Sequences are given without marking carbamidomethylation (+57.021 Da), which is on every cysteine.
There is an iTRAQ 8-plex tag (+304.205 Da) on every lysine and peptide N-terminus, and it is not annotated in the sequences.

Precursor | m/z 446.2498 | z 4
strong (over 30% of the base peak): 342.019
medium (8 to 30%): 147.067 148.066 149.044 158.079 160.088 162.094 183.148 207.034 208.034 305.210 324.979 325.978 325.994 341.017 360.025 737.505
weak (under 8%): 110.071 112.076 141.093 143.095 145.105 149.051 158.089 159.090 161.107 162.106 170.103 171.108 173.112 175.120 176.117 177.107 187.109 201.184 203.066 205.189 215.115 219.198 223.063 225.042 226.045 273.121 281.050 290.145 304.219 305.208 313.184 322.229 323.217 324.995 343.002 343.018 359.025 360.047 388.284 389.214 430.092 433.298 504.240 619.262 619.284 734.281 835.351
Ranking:
1. KPITDDDVDR, probability 90%
Formula: C62[13C]14H128N20[15N]2O26; Precursor error: -4.5 ppm; Backbone bonds with an ion: 8 of 9; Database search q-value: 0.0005; Protein match: Coatomer subunit beta (COPB1, A0ABI7YNT6); Species: Felis catus; Neutral mass: 1780.970 Da; Stretches of unproven order: P2-I3
Peaks accounted for: 175.120 is y1; 290.145 is y2; 389.214 is y3; 504.240 is y4; 619.262 is y5; 734.281 is y6; 835.351 is y7; 737.505 is b1; 273.121 is y2-NH3; 305.210 is tag ion

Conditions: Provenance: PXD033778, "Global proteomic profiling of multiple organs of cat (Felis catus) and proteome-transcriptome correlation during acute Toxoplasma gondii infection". Species: Felis catus. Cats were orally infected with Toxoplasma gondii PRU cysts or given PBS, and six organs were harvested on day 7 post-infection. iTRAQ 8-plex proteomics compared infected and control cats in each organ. The sample was digested using trypsin. MS instrument: TripleTOF 5600.